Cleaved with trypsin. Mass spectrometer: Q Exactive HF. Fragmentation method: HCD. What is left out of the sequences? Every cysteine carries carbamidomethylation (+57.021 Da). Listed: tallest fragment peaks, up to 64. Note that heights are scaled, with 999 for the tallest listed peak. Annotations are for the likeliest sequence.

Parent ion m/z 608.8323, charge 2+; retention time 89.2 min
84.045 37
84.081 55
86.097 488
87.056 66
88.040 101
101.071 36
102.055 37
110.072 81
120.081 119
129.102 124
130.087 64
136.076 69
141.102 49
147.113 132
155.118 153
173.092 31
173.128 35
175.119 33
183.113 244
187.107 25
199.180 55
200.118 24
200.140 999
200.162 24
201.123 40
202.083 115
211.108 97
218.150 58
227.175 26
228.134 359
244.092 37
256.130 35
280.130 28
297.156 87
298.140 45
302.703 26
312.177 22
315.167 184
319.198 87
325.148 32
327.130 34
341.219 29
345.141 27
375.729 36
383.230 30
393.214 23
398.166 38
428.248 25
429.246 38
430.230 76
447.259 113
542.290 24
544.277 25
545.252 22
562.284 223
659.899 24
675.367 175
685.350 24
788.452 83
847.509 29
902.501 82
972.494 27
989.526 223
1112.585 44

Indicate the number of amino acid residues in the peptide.
It has 11 residues.

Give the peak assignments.
147.113 y1, 218.150 y2, 319.198 y3, 447.259 y4, 562.284 y5, 675.367 y6, 788.452 y7, 902.501 y8, 989.526 y9, 228.134 b2, 315.167 b3, 542.290 b5, 129.102 y1-H2O, 130.087 y1-NH3, 201.123 y2-NH3, 429.246 y4-H2O, 430.230 y4-NH3, 544.277 y5-H2O, 545.252 y5-NH3, 972.494 y9-NH3, 211.108 b2-NH3, 297.156 b3-H2O, 298.140 b3-NH3, 87.056 a1, 200.140 a2, 173.092 int TA, 199.180 int LI-CO, 202.083 int SN, 227.175 int LI, 244.092 int DQ, 327.130 int DQT-H2O, 341.219 int NLI, 345.141 int DQT, 428.248 int LSNL, 84.045 imm Q-NH3, 84.081 imm K-NH3, 86.097 imm L/I, 88.040 imm D, 101.071 imm Q

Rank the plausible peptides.
NLSNLIDQTAK (99%)